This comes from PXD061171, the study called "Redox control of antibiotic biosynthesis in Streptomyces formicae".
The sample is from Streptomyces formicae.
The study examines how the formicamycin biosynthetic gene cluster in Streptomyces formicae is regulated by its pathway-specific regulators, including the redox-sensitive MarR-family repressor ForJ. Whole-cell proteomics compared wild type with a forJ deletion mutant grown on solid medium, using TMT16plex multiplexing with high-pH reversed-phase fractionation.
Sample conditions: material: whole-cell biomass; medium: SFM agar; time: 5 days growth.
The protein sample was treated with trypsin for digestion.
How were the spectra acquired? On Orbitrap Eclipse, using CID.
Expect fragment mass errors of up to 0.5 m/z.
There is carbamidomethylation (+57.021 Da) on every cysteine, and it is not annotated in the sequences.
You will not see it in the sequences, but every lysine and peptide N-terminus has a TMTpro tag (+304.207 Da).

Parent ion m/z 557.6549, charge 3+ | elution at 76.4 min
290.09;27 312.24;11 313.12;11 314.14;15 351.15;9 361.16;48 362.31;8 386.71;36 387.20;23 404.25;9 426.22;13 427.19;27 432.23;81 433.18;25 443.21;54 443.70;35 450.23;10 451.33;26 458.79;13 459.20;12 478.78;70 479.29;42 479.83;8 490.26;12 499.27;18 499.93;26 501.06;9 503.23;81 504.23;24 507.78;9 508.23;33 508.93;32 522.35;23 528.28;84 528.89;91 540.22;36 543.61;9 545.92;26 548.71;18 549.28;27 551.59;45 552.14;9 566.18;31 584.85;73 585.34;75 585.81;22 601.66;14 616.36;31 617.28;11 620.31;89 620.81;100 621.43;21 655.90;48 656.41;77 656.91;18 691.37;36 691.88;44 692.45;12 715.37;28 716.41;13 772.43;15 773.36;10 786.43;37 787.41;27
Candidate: GQPNAIAVLAAADR
Reliability: almost certain
Bonds covered: 9 of 13 | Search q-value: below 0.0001 | Protein: Fructose-1,6-bisphosphatase (KY5_5173c, A0A291QEP9) | Location: 112-125 | Species: Streptomyces formicae | Stretches of unproven order: G1-Q2, P3-A5, D13-R14
Peak annotations: b_10++ (620.81) | b_8++ (528.28) | y_4 (432.23) | y_5 (503.23) | b_9++ (585.34) | b_7++ (478.78) | y_3 (361.16) | precursor-H2O+++ (551.59) | b_12++ (691.88) | y_8 (786.43) | y_6 (616.36) | y_7 (715.37) | y_2 (290.09) | y_4 13C (433.18) | y_5 13C (504.23) | b_5 (772.43) | y_7 13C (716.41) | b_2 (490.26) | y_6 13C (617.28) | y_9++ (450.23)